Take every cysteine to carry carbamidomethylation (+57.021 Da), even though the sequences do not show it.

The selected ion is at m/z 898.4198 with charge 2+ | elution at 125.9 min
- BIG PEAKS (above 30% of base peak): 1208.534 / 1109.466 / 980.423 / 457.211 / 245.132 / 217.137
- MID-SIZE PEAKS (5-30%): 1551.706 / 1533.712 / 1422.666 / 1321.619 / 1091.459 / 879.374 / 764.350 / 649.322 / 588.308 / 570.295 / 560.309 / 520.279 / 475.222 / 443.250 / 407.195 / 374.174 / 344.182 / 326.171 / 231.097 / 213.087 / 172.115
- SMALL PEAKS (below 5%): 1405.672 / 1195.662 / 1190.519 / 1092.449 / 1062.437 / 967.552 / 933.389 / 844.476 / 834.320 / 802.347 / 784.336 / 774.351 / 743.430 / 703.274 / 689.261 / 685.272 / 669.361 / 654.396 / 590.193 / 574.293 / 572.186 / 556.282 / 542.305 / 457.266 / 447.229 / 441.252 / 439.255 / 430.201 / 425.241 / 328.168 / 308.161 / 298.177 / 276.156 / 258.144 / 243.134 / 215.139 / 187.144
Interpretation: MIETIVETDDELMEK [high, 99%]
Modified residues: none | Calculated monoisotopic mass: 1794.8267 Da | Precursor error: -0.9 ppm | Matched intensity: 87% | Cleavages seen: 12 of 14 | Organism: Aquifex aeolicus | Neutral mass: 1794.825 Da | Stretches of unproven order: M1-I2, E14-K15
Fragment annotation: 276.156 y2 +EK; 407.195 y3 +M; 520.279 y4 +L; 649.322 y5 +E; 764.350 y6 +D; 879.374 y7 +D; 980.423 y8 +T; 1109.466 y9 +E; 1208.534 y10 +V; 1321.619 y11 +I; 1422.666 y12 +T; 1551.706 y13 +E; 245.132 b2 +MI; 374.174 b3 +E; 475.222 b4 +T; 588.308 b5 +I; 258.144 y2-H2O; 1091.459 y9-H2O; 1092.449 y9-NH3; 1190.519 y10-H2O; 457.211 b4-H2O; 570.295 b5-H2O; 669.361 b6-H2O; 217.137 a2; 447.229 a4; 560.309 a5; 187.144 internal TI-CO; 213.087 internal ET-H2O; 215.139 internal TI; 231.097 internal ET; 243.134 internal IE; 326.171 internal IET-H2O; 344.182 internal IET; 443.250 internal ETIV; 457.266 internal IETI

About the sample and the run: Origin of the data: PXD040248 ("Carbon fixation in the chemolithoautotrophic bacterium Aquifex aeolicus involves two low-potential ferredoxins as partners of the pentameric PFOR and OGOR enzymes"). The sample under study is from Aquifex aeolicus. Recorded for this sample: strain: VF5; material: cells; medium: SME mineral medium with thiosulfate under H2/CO2; time: late exponential phase; extract: total protein extract (5% SDS), S-Trap digestion. The enzyme used for digestion was trypsin. These are HCD spectra acquired on Q Exactive.